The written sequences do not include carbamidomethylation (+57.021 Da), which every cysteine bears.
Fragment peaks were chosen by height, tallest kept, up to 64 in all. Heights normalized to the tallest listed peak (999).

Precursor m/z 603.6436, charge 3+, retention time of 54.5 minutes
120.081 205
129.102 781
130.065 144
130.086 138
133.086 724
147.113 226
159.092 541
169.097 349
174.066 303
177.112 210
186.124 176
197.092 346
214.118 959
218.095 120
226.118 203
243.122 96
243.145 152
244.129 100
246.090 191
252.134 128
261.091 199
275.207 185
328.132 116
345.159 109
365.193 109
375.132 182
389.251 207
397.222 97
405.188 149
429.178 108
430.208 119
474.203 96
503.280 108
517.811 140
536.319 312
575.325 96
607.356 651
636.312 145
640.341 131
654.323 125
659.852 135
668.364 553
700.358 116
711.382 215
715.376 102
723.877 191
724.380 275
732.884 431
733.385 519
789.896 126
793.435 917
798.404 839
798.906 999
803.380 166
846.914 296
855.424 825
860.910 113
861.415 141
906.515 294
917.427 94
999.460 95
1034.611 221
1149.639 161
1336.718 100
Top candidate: VNMEWDKIWAFNKK
Probability: 99%
Competing matches: none found
Mods: none
Monoisotopic mass: 1807.9080 Da
Intensity explained: 77%
Backbone bonds with an ion: 13 of 13
Neutral mass: 1807.909 Da
Stretches of unproven order: none
Assignments:
147.113,y1 +K
275.207,y2 +K
389.251,y3 +N
536.319,y4 +F
607.356,y5 +A
793.435,y6 +W
397.222,y6^2
906.515,y7 +I
1034.611,y8 +K
517.811,y8^2
1149.639,y9 +D
575.325,y9^2
668.364,y10^2 +W
732.884,y11^2 +E
798.404,y12^2 +M
855.424,y13^2 +N
214.118,b2 +VN
345.159,b3 +M
474.203,b4 +E
129.102,y1-H2O
130.086,y1-NH3
659.852,y10-NH3^2
723.877,y11-H2O^2
789.896,y12-NH3^2
846.914,y13-NH3^2
197.092,b2-NH3
328.132,b3-NH3
999.460,b8-NH3
186.124,a2
218.095,int. NM-CO
243.145,int. NK
244.129,int. DK
246.090,int. NM
261.091,int. ME
375.132,int. NME
430.208,int. WDK
120.081,F immonium
159.092,W immonium
724.380,y11-H2O^2+i
733.385,y11^2+i
798.906,y12^2+i

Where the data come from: The sample was sourced from Homo sapiens. Fragmentation = HCD.